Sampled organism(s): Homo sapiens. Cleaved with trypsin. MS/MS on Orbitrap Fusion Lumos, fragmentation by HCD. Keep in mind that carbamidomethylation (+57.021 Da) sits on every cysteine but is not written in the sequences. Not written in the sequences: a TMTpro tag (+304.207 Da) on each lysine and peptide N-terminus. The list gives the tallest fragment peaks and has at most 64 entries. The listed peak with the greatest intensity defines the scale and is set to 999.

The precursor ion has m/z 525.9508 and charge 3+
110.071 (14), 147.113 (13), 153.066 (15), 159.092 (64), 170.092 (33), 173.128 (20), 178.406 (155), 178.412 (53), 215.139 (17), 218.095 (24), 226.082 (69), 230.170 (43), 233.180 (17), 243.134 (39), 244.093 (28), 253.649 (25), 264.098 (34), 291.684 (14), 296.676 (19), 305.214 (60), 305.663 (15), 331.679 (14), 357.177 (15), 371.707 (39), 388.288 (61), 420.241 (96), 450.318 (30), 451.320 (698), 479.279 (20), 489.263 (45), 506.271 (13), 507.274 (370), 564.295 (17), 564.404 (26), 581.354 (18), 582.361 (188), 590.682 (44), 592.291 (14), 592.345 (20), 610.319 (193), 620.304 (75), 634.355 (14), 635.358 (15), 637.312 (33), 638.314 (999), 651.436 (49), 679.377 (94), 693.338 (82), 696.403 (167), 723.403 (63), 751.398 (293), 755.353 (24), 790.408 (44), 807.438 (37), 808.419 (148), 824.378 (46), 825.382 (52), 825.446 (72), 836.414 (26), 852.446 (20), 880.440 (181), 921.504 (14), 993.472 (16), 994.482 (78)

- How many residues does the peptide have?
  Length: 8 residues.

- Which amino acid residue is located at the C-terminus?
  K, lysine.

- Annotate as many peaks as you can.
  215.139 int. IE-CO, 226.082 int. EN-H2O, 243.134 int. IE, 244.093 int. EN, 291.684 y(2)^2, 305.214 tag ion, 357.177 int. IEN, 420.241 b(1), 451.320 y(1), 479.279 a(2), 489.263 b(2)-H2O, 507.274 b(2), 582.361 y(2), 610.319 a(3), 620.304 b(3)-H2O, 638.314 b(3), 679.377 y(3)-NH3, 696.403 y(3), 723.403 a(4), 751.398 b(4), 807.438 y(4)-H2O, 808.419 y(4)-NH3, 825.446 y(4), 852.446 a(5), 880.440 b(5), 921.504 y(5)-NH3, 994.482 b(6)

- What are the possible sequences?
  {"DSMIENMK": 0.99}

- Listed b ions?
  b1, b2, b3, b4, b5 and b6.

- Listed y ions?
  y1, y2, y3 and y4.

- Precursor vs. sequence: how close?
  We calculate m/z 525.9504, so the error is +0.8 ppm.

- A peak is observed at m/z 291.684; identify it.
  m/z: 291.684 | Ion: y(2)^2 | Description: the last 2 residues (MK), charge 2+